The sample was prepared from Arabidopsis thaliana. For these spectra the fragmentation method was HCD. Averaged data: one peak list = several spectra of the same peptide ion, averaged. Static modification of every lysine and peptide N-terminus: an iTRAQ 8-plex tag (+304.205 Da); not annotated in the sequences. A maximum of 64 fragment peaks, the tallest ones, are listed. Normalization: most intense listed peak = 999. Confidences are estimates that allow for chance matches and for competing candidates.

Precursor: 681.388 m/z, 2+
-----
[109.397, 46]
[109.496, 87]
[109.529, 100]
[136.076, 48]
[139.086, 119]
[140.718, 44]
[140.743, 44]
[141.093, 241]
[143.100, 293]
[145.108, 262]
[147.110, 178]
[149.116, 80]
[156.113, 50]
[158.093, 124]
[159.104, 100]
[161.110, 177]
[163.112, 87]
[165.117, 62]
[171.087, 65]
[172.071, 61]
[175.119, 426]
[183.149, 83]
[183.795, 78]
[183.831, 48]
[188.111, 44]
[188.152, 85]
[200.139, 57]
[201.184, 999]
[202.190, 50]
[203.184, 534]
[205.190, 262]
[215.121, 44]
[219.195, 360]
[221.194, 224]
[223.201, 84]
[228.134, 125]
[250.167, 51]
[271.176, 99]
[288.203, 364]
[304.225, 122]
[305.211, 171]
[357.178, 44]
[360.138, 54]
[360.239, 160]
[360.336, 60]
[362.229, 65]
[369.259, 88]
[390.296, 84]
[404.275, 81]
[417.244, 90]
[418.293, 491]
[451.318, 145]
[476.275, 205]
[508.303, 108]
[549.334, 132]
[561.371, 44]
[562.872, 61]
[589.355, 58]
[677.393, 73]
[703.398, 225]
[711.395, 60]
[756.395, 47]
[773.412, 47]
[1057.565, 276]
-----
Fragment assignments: 175.12 y1 | 288.20 y2 | 417.24 y3 | 773.41 y6 | 362.23 b1 | 476.28 b2 | 589.36 b3 | 703.40 b4 | 158.09 y1-NH3 | 271.18 y2-NH3 | 756.40 y6-NH3 | 1057.57 b7-NH3 | 561.37 a3 | 357.18 internal-NIE | 305.21 whole tag
Hits:
1. GNINIEELR, 99%
Mods: only the fixed ones
Chemical formula: C51[13C]7H100N17[15N]O19
Calculated mass: 1360.7617 Da
Explained intensity: 25%
Bonds covered: 7 of 8
Protein: Glycine dehydrogenase (decarboxylating) 2, mitochondrial (GLDP2, O80988)
Location: 700-708
Organism: Arabidopsis thaliana
Residues the ladder does not order: I5-E6